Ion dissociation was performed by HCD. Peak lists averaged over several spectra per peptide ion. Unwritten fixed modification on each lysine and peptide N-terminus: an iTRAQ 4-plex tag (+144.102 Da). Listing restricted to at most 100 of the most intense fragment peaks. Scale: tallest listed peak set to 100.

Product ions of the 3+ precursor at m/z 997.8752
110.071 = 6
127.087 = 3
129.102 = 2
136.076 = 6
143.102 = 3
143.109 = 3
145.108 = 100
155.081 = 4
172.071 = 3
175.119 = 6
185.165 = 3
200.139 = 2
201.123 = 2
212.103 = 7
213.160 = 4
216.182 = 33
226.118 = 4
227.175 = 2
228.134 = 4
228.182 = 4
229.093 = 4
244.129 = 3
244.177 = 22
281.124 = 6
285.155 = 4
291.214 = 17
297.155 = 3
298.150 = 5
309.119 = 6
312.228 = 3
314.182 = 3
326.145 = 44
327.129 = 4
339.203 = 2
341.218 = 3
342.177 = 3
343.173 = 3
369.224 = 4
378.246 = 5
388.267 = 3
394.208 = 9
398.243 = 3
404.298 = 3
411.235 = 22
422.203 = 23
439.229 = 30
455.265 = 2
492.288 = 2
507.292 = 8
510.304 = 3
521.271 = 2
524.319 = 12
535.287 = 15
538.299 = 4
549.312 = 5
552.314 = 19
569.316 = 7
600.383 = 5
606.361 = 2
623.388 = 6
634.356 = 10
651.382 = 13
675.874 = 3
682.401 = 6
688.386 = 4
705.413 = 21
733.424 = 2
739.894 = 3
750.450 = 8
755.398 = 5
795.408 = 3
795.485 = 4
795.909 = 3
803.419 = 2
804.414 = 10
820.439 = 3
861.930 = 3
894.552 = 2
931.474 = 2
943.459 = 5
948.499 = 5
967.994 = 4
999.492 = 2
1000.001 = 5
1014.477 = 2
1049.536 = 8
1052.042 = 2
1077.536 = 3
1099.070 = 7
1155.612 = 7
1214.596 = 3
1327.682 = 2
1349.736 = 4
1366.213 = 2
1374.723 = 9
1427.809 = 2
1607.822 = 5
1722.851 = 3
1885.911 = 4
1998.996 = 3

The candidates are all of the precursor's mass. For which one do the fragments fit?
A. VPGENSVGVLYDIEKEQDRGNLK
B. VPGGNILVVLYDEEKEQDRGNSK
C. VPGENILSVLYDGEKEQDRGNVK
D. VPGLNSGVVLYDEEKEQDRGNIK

Chosen: B (VPGGNILVVLYDEEKEQDRGNSK). The b and y ions that match come to 9 for A, 27 for B, 5 for C and 8 for D.

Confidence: firm, 99%
Identified fragments:
| m/z | ion |
|---|---|
| 291.214 | y1 |
| 378.246 | y2 |
| 492.288 | y3 |
| 549.312 | y4 |
| 705.413 | y5 |
| 820.439 | y6 |
| 948.499 | y7 |
| 1077.536 | y8 |
| 1349.736 | y9 |
| 739.894 | y10++ |
| 1607.822 | y11 |
| 804.414 | y11++ |
| 1722.851 | y12 |
| 861.930 | y12++ |
| 1885.911 | y13 |
| 943.459 | y13++ |
| 1998.996 | y14 |
| 1000.001 | y14++ |
| 1049.536 | y15++ |
| 1099.070 | y16++ |
| 1155.612 | y17++ |
| 1374.723 | y22++ |
| 244.177 | b1 |
| 569.316 | b5 |
| 682.401 | b6 |
| 795.485 | b7 |
| 894.552 | b8 |
| 688.386 | y5-NH3 |
| 803.419 | y6-NH3 |
| 931.474 | y7-NH3 |
| 795.408 | y11-H2O++ |
| 795.909 | y11-NH3++ |
| 1366.213 | y22-NH3++ |
| 216.182 | a1 |
| 212.103 | int(PGG) |
| 229.093 | int(GGN) |
| 285.155 | int(GNI) |
| 312.228 | int(LVV) |
| 326.145 | int(PGGN) |
| 341.218 | int(NIL) |
| 342.177 | int(GGNI) |
| 398.243 | int(GNIL) |
| 439.229 | int(PGGNI) |
| 552.314 | int(PGGNIL) |
| 136.076 | Y immonium |
| 145.108 | whole tag |